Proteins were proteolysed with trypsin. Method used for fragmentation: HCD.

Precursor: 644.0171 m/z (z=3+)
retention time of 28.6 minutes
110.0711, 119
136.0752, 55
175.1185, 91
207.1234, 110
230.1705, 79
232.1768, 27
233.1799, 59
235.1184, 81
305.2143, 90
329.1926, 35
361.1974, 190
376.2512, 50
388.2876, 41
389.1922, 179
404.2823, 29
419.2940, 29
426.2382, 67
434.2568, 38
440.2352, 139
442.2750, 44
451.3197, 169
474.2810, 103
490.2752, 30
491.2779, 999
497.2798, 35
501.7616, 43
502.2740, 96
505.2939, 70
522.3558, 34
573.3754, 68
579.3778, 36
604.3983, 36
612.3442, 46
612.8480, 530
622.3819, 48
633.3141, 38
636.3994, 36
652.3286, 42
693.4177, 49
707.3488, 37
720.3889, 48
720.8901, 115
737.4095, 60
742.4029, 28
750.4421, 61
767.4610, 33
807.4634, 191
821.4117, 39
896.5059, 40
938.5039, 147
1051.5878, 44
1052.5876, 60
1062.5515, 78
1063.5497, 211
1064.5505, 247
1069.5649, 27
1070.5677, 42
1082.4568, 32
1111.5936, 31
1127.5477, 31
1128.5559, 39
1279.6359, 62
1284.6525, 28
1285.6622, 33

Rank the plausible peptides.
{"(+304.21)-ADPGPHLMGGGGGAK(+304.21)": "99%"}

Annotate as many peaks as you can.
491.2779 is b2; 807.4634 is y7; 389.1922 is internal-PGPH; 451.3197 is y1; 938.5039 is y8; 440.2352 is b6++; 110.0711 is imm. H; 502.2740 is internal-PGPHL; 305.2143 is whole tag; 750.4421 is y6; 376.2512 is b1; 693.4177 is y5; 720.3889 is y13++; 1051.5878 is y9; 633.3141 is internal-PGPHLM; 636.3994 is y4; 579.3778 is y3; 522.3558 is y2; 742.4029 is b5

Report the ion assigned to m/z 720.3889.
What appears at m/z 720.3889 is y13++, namely the last 13 residues (PGPHLMGGGGGAK), charge 2+.

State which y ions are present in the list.
y1, y2, y3, y4, y5, y6, y7, y8, y9 and y13.